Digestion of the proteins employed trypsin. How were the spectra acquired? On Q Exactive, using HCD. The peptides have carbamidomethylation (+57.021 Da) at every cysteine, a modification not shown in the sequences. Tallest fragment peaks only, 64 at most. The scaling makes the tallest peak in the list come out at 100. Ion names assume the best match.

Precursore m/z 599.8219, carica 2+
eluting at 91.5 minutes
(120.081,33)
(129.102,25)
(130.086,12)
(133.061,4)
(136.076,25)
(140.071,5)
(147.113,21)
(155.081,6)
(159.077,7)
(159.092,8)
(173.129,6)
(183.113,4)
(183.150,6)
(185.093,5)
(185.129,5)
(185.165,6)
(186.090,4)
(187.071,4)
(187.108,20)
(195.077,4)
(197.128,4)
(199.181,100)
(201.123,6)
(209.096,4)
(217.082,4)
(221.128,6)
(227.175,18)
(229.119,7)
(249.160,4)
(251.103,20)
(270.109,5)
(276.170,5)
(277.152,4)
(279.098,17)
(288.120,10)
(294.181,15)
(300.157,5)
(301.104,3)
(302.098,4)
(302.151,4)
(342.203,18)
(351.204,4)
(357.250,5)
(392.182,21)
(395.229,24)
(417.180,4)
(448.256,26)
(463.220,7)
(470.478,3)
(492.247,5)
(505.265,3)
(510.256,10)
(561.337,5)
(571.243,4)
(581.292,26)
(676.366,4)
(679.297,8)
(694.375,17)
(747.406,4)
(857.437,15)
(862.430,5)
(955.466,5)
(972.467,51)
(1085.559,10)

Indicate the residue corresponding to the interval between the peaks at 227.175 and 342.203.
The spacing of 115.028 matches aspartate (D), whose residue mass is 115.027.

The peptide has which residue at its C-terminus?
Lysine, i.e. K.

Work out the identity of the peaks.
{"y1 +K": 147.113, "y2 +F": 294.181, "y3 +T": 395.229, "y4 +D": 510.256, "y5 +A": 581.292, "y6 +I": 694.375, "y7 +Y": 857.437, "y8 +D": 972.467, "y9 +I": 1085.559, "b2 +II": 227.175, "b3 +D": 342.203, "b4 +Y": 505.265, "y1-H2O": 129.102, "y1-NH3": 130.086, "y2-H2O": 276.170, "y2-NH3": 277.152, "y4-H2O": 492.247, "y6-H2O": 676.366, "a2": 199.181, "int AD-CO": 159.077, "int IA": 185.129, "int AD": 187.071, "int ID-CO": 201.123, "int DT": 217.082, "int ID": 229.119, "int DY-CO": 251.103, "int ADT-H2O": 270.109, "int DY": 279.098, "int ADT": 288.120, "int IAD": 300.157, "int IDY": 392.182, "int DYIA": 463.220, "immonium F": 120.081, "immonium Y": 136.076}

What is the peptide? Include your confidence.
IIDYIADTFK - 99%

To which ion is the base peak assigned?
What appears at m/z 199.181 is a2, namely the first 2 residues (II), charge 1+, minus CO.

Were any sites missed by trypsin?
Missed sites: 0.

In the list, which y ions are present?
y1, y2, y3, y4, y5, y6, y7, y8 and y9.